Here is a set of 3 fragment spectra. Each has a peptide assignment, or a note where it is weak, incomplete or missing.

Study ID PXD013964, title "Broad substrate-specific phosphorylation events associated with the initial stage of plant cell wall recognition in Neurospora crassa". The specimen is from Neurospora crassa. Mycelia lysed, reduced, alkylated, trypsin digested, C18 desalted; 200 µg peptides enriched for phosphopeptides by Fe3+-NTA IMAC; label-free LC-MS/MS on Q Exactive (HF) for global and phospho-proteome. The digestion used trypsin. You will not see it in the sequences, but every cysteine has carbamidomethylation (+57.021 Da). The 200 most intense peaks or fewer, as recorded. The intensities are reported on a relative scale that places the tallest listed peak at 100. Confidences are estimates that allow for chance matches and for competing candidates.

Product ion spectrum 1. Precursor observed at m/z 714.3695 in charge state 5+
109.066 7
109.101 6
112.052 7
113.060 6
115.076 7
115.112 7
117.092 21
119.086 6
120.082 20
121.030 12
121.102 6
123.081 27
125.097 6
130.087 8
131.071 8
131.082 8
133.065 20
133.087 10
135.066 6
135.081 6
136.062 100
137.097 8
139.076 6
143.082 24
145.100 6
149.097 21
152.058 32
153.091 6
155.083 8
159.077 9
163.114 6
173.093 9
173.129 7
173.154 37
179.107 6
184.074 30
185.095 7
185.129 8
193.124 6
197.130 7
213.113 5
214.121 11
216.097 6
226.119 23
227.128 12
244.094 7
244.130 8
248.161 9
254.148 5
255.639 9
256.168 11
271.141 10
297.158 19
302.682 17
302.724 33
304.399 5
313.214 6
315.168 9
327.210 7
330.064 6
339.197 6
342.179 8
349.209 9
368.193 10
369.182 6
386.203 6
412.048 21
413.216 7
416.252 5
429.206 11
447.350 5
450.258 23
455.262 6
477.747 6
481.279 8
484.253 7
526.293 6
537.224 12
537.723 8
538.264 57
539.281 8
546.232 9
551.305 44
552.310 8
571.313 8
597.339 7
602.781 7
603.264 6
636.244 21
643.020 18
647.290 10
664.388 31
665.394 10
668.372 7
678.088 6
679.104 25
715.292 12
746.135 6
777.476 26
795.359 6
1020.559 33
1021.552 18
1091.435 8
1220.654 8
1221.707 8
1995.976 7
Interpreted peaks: 248.161 -> y2; 349.209 -> y3; 450.258 -> y4; 551.305 -> y5; 664.388 -> y6; 777.476 -> y7; 1020.559 -> y9; 159.077 -> b2; 216.097 -> b3; 636.244 -> b7; 130.087 -> y1-NH3; 538.264 -> b7-H3PO4; 1091.435 -> b12-H2O; 131.082 -> a2; 214.121 -> int. AAA; 226.119 -> int. AAT-H2O; 244.130 -> int. AAT; 256.168 -> int. IAA; 271.141 -> int. AAAG; 297.158 -> int. TVN-H2O; 315.168 -> int. TVN; 386.203 -> int. ATVN; 552.310 -> y5 13C; 665.394 -> y6 13C
Best match: SAGGS(+79.97)PVPTSTSIAAATAAAGAAALAAATVNELLTTTTK via the M+2 peak [85%] or something unlisted [15%]
Calculated mass: 3564.7924 Da
Share of listed intensity explained: 30%
Precursor neutral mass: 3566.811 Da (M+2 peak)

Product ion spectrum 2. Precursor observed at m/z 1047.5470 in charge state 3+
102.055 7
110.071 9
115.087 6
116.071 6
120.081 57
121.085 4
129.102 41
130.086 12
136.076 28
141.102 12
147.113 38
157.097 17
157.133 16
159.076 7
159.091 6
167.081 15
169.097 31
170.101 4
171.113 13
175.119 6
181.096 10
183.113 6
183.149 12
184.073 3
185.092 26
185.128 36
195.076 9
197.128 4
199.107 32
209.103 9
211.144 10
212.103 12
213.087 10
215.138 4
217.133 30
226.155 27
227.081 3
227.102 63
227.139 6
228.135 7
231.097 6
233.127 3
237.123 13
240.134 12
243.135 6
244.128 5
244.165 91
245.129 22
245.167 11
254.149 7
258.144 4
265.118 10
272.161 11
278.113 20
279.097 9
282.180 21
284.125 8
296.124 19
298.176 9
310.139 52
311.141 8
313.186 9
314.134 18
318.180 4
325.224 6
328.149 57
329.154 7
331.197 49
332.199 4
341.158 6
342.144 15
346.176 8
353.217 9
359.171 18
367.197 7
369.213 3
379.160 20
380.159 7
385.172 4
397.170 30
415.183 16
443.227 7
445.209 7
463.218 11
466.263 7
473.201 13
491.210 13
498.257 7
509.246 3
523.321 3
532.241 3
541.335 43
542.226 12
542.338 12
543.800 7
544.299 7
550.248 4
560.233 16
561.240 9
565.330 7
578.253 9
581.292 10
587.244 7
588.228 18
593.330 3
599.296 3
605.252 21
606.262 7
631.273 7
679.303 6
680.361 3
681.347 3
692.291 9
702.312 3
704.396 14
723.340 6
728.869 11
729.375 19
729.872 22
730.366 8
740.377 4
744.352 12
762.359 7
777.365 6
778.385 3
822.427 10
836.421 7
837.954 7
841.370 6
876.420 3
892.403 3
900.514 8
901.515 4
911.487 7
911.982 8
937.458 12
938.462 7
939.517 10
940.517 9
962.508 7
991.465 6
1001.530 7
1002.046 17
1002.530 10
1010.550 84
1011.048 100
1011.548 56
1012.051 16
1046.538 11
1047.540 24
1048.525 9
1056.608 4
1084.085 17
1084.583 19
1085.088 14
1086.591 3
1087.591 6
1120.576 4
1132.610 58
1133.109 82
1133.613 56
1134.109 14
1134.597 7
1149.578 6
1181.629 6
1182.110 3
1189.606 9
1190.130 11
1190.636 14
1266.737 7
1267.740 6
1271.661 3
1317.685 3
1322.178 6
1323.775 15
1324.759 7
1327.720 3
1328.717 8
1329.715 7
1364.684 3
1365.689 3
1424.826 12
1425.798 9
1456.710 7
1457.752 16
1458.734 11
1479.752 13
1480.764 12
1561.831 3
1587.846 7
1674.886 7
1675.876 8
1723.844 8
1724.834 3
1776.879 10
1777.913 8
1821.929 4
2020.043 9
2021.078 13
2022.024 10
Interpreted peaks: 147.113 -> y1; 244.165 -> y2; 331.197 -> y3; 541.335 -> y5; 704.396 -> y6; 900.514 -> y8; 1056.608 -> y9; 1323.775 -> y12; 1424.826 -> y13; 837.954 -> y15 2+; 911.487 -> y16 2+; 1010.550 -> y18 2+; 1084.085 -> y19 2+; 1132.610 -> y20 2+; 185.128 -> b2; 272.161 -> b3; 369.213 -> b4; 498.257 -> b5; 599.296 -> b6; 762.359 -> b7; 129.102 -> y1-H2O; 130.086 -> y1-NH3; 226.155 -> y2-H2O; 227.139 -> y2-NH3; 313.186 -> y3-H2O; 157.097 -> y3-H2O 2+; 523.321 -> y5-H2O; 1002.046 -> y18-NH3 2+; 254.149 -> b3-H2O; 581.292 -> b6-H2O; 744.352 -> b7-H2O; 157.133 -> a2; 296.124 -> int. SPE-H2O; 298.176 -> int. PLS; 310.139 -> int. PET-H2O; 314.134 -> int. SPE; 328.149 -> int. PET; 346.176 -> int. FPT; 359.171 -> int. NPF; 379.160 -> int. TYN; 385.172 -> int. ASPE; 415.183 -> int. SPET; 443.227 -> int. PFPT; 491.210 -> int. PETY; 605.252 -> int. PETYN; 702.312 -> int. PETYNP; 102.055 -> Imm-E; 120.081 -> Imm-F; 136.076 -> Imm-Y; 121.085 -> Imm-F 13C; 245.167 -> y2 13C; 311.141 -> int. PET-H2O 13C; 329.154 -> int. PET 13C; 332.199 -> y3 13C; 542.338 -> y5 13C; 901.515 -> y8 13C; 911.982 -> y16 2+ 13C; 1011.048 -> y18 2+ 13C; 1011.548 -> y18 2+ 13C2; 1012.051 -> y18 2+ 13C3; 1084.583 -> y19 2+ 13C; 1085.088 -> y19 2+ 13C2; 1133.109 -> y20 2+ 13C; 1133.613 -> y20 2+ 13C2; 1134.109 -> y20 2+ 13C3
Best match: LASPETYNPFPTFSYTGPLRPVYPLSPK via the M+1 peak [70%] or LASPETYN(+0.98)PFPTFSYTGPLRPVYPLSPK [30%]
The extra dalton could be deamidation or an isotope peak.
Precursor neutral mass: 3139.619 Da (M+1 peak)

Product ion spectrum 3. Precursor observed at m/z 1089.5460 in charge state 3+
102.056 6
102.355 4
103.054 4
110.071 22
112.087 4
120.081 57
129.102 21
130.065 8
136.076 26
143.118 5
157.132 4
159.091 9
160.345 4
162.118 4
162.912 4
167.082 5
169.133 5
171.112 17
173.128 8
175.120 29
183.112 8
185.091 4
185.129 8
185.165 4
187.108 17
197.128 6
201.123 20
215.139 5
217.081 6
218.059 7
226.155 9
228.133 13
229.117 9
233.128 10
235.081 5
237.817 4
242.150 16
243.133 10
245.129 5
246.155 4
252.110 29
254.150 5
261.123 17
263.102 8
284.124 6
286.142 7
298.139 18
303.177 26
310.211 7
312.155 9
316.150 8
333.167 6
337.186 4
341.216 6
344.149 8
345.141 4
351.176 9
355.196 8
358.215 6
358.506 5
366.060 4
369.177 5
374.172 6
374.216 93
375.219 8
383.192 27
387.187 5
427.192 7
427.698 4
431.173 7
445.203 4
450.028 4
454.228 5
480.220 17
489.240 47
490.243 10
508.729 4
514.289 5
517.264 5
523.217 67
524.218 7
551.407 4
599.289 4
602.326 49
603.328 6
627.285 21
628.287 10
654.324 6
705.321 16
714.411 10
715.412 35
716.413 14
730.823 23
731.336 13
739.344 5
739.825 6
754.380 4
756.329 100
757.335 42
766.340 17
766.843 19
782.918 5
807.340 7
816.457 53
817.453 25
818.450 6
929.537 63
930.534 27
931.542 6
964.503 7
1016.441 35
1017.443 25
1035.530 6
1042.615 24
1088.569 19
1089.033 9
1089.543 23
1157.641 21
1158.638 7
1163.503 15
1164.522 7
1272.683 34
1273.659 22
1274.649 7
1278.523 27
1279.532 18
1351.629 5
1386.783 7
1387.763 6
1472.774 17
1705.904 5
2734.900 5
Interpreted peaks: 175.120 -> y1; 246.155 -> y2; 303.177 -> y3; 374.216 -> y4; 489.240 -> y5; 245.129 -> y5 2+; 602.326 -> y6; 715.412 -> y7; 358.215 -> y7 2+; 816.457 -> y8; 929.537 -> y9; 1042.615 -> y10; 1157.641 -> y11; 1272.683 -> y12; 1472.774 -> y14; 252.110 -> b2; 351.176 -> b3; 480.220 -> b4; 627.285 -> b5; 756.329 -> b6; 427.192 -> b7 2+; 1016.441 -> b8; 508.729 -> b8 2+; 1163.503 -> b9; 1278.523 -> b10; 739.825 -> b12 2+; 235.081 -> b2-NH3; 333.167 -> b3-H2O; 730.823 -> b12-H2O 2+; 766.340 -> b13-H2O 2+; 766.843 -> b13-NH3 2+; 599.289 -> a5; 157.132 -> int. AL-CO; 173.128 -> int. VT-CO; 183.112 -> int. VT-H2O; 185.129 -> int. AL; 197.128 -> int. IT-H2O; 201.123 -> int. VT; 215.139 -> int. IT; 217.081 -> int. ES; 229.117 -> int. VE; 233.128 -> int. PY-CO; 243.133 -> int. LE; 261.123 -> int. PY; 263.102 -> int. FD; 298.139 -> int. DVT-H2O; 316.150 -> int. DVT; 374.172 -> int. FEP; 387.187 -> int. DVTA; 431.173 -> int. SIDD; 523.217 -> int. PYFD; 102.056 -> Imm-E; 110.071 -> Imm-H; 112.087 -> Imm-R-NH3; 120.081 -> Imm-F; 136.076 -> Imm-Y; 375.219 -> y4 13C; 427.698 -> b7 2+ 13C; 490.243 -> y5 13C; 524.218 -> int. PYFD 13C; 603.328 -> y6 13C; 628.287 -> b5 13C; 716.413 -> y7 13C; 757.335 -> b6 13C; 817.453 -> y8 13C; 818.450 -> y8 13C2; 930.534 -> y9 13C; 931.542 -> y9 13C2; 1017.443 -> b8 13C; 1158.638 -> y11 13C; 1279.532 -> b10 13C
Best match: HNVEFEPYFDVTALESIDDIITLLDAGAR via the M+3 peak [99%]
Calculated mass: 3262.6034 Da
Share of listed intensity explained: 74%
Precursor neutral mass: 3265.616 Da (M+3 peak)